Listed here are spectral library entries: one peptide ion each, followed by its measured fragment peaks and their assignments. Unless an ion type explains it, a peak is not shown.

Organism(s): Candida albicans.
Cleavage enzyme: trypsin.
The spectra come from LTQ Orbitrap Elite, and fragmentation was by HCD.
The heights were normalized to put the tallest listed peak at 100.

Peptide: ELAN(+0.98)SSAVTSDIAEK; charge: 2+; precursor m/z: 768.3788
102.06 : 10 (a1)
129.10 : 54 (y1-H2O)
130.09 : 12 (y1-NH3)
141.07 : 8 (int(SA-H2O))
147.11 : 29 (y1)
157.06 : 7 (int(SS-H2O))
159.08 : 5 (int(SA))
175.07 : 8 (int(SS))
185.13 : 9 (int(LA))
187.07 : 14 (int(AN(+0.98)))
201.09 : 5 (int(AE))
201.12 : 8 (int(VT))
203.07 : 7 (int(N(+0.98)S))
215.14 : 100 (a2)
225.12 : 17 (b2-H2O)
243.14 : 36 (b2)
256.09 : 8 (int(AN(+0.98)S-H2O))
258.15 : 12 (y2-H2O)
274.10 : 9 (int(AN(+0.98)S))
276.16 : 8 (y2)
296.16 : 15 (b3-H2O)
304.11 : 7 (int(TSD))
314.17 : 9 (b3)
347.19 : 23 (y3)
361.14 : 5 (int(AN(+0.98)SS))
387.19 : 5 (int(LAN(+0.98)S))
411.19 : 17 (b4-H2O)
460.28 : 15 (y4)
498.22 : 12 (b5-H2O)
575.31 : 8 (y5)
603.27 : 4 (b6)
662.34 : 16 (y6)
763.39 : 47 (y7)
862.46 : 33 (y8)
933.50 : 28 (y9)
1020.53 : 26 (y10)
1107.56 : 21 (y11)
1222.59 : 17 (y12)
1293.62 : 19 (y13)
Confidence in the match: 99%

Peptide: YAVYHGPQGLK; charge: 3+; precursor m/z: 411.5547
101.07 : 11 (Q immonium)
110.07 : 15 (H immonium)
129.10 : 40 (y1-H2O)
130.09 : 18 (y1-NH3)
136.08 : 100 (Y immonium)
147.11 : 26 (y1)
207.11 : 10 (a2)
235.11 : 3 (b2)
260.20 : 3 (y2)
317.22 : 2 (y3)
368.71 : 8 (y7^2)
400.20 : 2 (int(VYH))
450.24 : 3 (y8^2)
542.33 : 3 (y5)
599.36 : 11 (y6)
736.41 : 5 (y7)
899.48 : 2 (y8)
Confidence in the match: 99%

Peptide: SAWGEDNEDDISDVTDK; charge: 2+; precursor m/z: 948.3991
129.10 : 14 (y1-H2O)
130.09 : 7 (y1-NH3)
131.08 : 5 (a2)
147.11 : 17 (y1)
159.08 : 6 (b2)
159.09 : 100 (W immonium)
201.12 : 4 (int(IS))
217.08 : 3 (int(TD))
244.11 : 5 (int(WG))
244.13 : 3 (y2-H2O)
258.12 : 2 (int(AW))
262.14 : 11 (y2)
345.16 : 5 (b3)
363.19 : 22 (y3)
373.15 : 5 (int(WGE))
402.18 : 8 (b4)
431.18 : 2 (int(DDIS))
462.26 : 12 (y4)
488.18 : 4 (int(WGED))
531.22 : 3 (b5)
577.29 : 6 (y5)
664.32 : 21 (y6)
777.40 : 9 (y7)
869.36 : 2 (y15^2)
892.43 : 8 (y8)
1007.46 : 12 (y9)
1136.49 : 6 (y10)
1250.56 : 7 (y11)
1365.57 : 9 (y12)
1494.60 : 3 (y13)
1551.64 : 16 (y14)
Confidence in the match: 99%